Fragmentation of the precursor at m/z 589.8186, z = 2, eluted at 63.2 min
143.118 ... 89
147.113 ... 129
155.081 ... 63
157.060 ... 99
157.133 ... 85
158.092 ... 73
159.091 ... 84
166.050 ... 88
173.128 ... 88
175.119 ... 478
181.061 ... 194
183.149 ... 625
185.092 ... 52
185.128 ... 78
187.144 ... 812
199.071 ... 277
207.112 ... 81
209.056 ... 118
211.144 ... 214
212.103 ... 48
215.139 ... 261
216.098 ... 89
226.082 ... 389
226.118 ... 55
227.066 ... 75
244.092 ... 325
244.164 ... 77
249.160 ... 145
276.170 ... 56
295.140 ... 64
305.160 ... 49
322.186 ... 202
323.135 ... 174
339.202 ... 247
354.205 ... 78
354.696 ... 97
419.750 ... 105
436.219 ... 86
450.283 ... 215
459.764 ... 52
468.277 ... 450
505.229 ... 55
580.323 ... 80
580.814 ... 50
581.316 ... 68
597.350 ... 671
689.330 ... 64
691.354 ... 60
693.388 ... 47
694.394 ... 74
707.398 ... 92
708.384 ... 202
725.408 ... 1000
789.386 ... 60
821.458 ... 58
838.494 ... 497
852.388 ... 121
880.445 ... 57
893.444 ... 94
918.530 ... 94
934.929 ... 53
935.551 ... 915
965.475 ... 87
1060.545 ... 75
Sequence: ENPLQFKFR (firm, 99%)
Molecular formula: C55H83N15O14 | Calculated mass: 1177.6244 Da | Cleavages seen: 7 of 8 | Residues the ladder does not order: E1-N2
Fragment assignments: {"725.408": "y(5)", "935.551": "y(7)", "597.350": "y(4)", "183.149": "int. PL-CO", "838.494": "y(6)", "175.119": "y(1)", "468.277": "y(7) 2+", "226.082": "b(2)-H2O", "244.092": "b(2)", "339.202": "int. PLQ", "450.283": "y(3)", "211.144": "int. PL", "708.384": "y(5)-NH3", "322.186": "y(2)", "323.135": "b(3)-H2O", "419.750": "y(6) 2+", "354.696": "y(5)-NH3 2+", "216.098": "a(2)", "436.219": "b(4)-H2O", "580.323": "y(4)-NH3", "227.066": "b(2)-NH3", "158.092": "y(1)-NH3", "581.316": "prec-H2O 2+ iso1", "276.170": "int. FK", "459.764": "y(7)-NH3 2+", "580.814": "prec-H2O 2+", "305.160": "y(2)-NH3", "212.103": "int. NP"}

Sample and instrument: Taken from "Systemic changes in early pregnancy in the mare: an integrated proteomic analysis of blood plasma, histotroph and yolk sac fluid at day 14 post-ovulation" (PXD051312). The specimen is from Equus caballus. enzyme=trypsin. Which fragmentation method? HCD.